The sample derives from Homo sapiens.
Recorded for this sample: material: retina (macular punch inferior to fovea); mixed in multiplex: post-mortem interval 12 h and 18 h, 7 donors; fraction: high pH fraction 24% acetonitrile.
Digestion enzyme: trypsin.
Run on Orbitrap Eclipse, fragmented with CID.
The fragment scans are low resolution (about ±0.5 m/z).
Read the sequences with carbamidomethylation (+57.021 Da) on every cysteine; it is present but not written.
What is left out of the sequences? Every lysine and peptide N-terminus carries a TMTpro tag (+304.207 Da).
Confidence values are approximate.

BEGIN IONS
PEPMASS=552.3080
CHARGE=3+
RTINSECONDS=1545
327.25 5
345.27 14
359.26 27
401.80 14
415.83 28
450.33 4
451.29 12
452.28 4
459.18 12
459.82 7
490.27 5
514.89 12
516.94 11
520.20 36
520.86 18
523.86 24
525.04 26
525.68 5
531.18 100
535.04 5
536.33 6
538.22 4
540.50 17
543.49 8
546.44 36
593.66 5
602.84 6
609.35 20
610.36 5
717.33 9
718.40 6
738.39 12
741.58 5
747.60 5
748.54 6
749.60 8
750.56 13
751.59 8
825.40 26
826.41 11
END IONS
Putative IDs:
* M(ox)QHLSEGTK	secure, 99%
Modified residues: oxidation on M1 | Formula: C58[13C]14H121N15[15N]4O22S | Monoisotopic mass: 1653.9005 Da | Intensity explained: 43% | Backbone bonds with an ion: 6 of 8 | From protein: Acyl-CoA-binding domain-containing protein 5 (ACBD5, Q5T8D3) | Organism: Homo sapiens
Explained peaks: 359.26 [b3++ or y7+++], 415.83 [b4++], 450.33 [b5-H2O++], 451.29 [y1], 459.18 [b5++], 514.89 [b6-H2O++], 523.86 [b6++], 538.22 [y7++], 543.49 [b7-H2O++], 546.44 [parent-H2O+++], 609.35 [y3], 610.36 [y3 isotope], 717.33 [b3], 738.39 [y4], 825.40 [y5], 826.41 [y5 isotope]